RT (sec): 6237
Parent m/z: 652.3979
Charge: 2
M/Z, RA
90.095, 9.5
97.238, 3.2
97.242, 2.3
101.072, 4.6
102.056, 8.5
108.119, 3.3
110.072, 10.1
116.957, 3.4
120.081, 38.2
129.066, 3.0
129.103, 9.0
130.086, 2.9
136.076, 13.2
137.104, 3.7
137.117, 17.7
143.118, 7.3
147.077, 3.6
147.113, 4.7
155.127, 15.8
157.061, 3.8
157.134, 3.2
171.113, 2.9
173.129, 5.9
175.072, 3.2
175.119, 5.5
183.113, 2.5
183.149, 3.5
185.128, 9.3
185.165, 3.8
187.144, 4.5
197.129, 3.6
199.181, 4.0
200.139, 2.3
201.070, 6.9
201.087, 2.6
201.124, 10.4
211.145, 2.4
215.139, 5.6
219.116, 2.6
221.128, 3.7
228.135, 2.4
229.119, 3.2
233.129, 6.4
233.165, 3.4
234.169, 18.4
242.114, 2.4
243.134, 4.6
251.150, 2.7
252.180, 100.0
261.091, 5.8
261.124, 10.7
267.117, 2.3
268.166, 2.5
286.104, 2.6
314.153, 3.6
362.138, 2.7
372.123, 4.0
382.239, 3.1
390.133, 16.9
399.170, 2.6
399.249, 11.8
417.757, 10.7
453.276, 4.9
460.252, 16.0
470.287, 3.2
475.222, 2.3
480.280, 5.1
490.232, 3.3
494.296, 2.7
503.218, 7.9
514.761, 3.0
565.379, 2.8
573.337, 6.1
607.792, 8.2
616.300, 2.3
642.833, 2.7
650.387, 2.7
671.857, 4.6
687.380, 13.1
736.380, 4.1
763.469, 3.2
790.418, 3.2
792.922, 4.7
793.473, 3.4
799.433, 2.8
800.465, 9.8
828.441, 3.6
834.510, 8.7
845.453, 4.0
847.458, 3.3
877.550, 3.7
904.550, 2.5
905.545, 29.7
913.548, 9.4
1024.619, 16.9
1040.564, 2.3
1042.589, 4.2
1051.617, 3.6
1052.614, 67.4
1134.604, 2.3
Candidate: AR[Label:13C(6)15N(4)]IEGLLAAFPK[Label:13C(6)15N(2)]
ID confidence: confident, 99%
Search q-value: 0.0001
Species: Drosophila melanogaster
Precursor neutral mass: 1302.781 Da
Residues whose order the peaks leave open: A1-E4, G5-L6
Peak annotations: 155.127 y1 | 252.180 y2 | 399.249 y3 | 470.287 y4 | 480.280 b4 | 650.387 b6 | 763.469 b7 | 382.239 b7++ | 834.510 b8 | 417.757 b8++ | 905.545 b9 | 453.276 b9++ | 1052.614 b10 | 137.117 y1-H2O | 234.169 y2-H2O | 221.128 b2-NH3 | 877.550 a9 | 1024.619 a10 | 143.118 int. GL-CO | 157.134 int. LA-CO | 171.113 int. GL | 185.128 int. LA | 215.139 int. IE-CO | 243.134 int. IE | 102.056 imm(E) | 120.081 imm(F)

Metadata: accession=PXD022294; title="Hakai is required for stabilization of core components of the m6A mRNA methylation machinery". Organism(s): Drosophila melanogaster. The sample: strain: S2R+; material: cells; silac mix: Hakai knockdown (heavy) vs lacZ control knockdown (light), forward. The sample was digested using trypsin. Instrument: Q Exactive Plus; fragmentation: HCD.